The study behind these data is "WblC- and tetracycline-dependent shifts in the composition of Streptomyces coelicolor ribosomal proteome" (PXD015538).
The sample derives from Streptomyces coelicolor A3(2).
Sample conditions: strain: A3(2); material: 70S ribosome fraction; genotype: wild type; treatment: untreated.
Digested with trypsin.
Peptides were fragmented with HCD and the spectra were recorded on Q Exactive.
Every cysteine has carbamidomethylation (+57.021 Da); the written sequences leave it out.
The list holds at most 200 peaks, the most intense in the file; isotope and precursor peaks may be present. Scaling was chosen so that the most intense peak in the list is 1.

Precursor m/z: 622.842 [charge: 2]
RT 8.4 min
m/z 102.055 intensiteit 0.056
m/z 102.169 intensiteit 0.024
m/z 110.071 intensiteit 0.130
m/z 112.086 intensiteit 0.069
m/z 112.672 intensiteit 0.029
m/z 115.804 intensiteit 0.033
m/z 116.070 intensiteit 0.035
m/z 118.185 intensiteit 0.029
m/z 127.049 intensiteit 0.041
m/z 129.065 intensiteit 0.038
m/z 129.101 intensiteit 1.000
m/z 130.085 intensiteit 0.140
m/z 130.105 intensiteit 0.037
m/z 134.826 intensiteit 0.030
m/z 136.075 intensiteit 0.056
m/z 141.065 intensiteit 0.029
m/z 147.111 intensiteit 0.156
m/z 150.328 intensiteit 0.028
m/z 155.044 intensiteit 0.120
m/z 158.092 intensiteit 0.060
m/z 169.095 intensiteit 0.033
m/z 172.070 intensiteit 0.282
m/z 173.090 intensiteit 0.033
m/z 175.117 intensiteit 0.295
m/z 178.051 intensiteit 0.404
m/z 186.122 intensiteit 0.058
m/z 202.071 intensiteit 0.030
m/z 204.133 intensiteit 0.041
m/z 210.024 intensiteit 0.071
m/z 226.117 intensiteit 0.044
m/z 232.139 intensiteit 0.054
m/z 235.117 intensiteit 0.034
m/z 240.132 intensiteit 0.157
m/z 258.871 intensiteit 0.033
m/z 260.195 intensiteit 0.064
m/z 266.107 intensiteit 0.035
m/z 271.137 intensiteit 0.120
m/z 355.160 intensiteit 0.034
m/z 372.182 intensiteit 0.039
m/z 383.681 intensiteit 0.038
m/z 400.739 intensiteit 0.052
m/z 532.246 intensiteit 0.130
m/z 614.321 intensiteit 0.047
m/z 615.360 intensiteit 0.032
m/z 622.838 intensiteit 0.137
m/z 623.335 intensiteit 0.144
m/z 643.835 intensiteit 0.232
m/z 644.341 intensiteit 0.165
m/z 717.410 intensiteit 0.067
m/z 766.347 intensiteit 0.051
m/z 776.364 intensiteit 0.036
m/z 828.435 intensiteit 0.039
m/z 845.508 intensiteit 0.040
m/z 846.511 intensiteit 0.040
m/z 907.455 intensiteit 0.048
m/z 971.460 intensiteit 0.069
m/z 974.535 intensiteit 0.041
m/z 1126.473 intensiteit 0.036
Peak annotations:
y_1-H2O	129.101
b_2	172.070
y_1	147.111
parent++ M+1	623.335
y_1-NH3	130.085
parent++	622.838
b_2-NH3	155.044
b_3	271.137
y_6	717.410
y_2	260.195
immonium E	102.055
parent-NH3++	614.321
y_8	974.535
y_7	845.508
y_7 M+1	846.511
y_1-H2O M+1	130.105
Putative peptide: GNVEKAKEELK (0.99)
Elemental formula: C53H93N15O19 | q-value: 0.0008 | Protein's organism: Streptomyces coelicolor | Order not shown by the fragments: G1-N2, A6-E9